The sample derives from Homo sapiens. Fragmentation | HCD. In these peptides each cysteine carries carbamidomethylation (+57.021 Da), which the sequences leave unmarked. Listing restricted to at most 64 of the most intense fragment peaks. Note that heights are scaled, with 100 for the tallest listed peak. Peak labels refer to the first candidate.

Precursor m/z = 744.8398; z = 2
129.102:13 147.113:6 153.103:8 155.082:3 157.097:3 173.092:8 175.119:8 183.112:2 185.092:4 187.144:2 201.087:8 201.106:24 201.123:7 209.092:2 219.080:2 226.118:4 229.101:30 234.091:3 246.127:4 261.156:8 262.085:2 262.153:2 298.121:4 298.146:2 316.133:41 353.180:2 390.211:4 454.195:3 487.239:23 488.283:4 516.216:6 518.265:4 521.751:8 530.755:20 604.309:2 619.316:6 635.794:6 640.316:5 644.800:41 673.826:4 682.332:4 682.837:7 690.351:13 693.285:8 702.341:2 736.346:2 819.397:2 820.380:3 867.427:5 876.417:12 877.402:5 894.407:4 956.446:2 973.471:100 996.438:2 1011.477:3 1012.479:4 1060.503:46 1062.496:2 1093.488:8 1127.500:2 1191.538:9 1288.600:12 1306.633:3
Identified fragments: 175.119 y1 | 390.211 y4 | 518.265 y5 | 619.316 y6 | 690.351 y7 | 819.397 y8 | 876.417 y9 | 973.471 y10 | 487.239 y10^2+ | 1060.503 y11 | 530.755 y11^2+ | 1191.538 y12 | 1288.600 y13 | 644.800 y13^2+ | 201.087 b2 | 516.216 b5 | 956.446 y10-NH3 | 521.751 y11-H2O^2+ | 635.794 y13-H2O^2+ | 173.092 a2 | 155.082 internal PG | 157.097 internal SP-CO | 185.092 internal SP | 201.106 internal PM-CO | 219.080 internal MS | 229.101 internal PM | 298.121 internal PMS-H2O | 316.133 internal PMS
Peptide matches: {"AQ(+0.98)PMSPGEATQSGAR": "secure"}
Monoisotopic mass: 1487.6675 Da
Intensity explained: 75%
Bond coverage: 11 of 14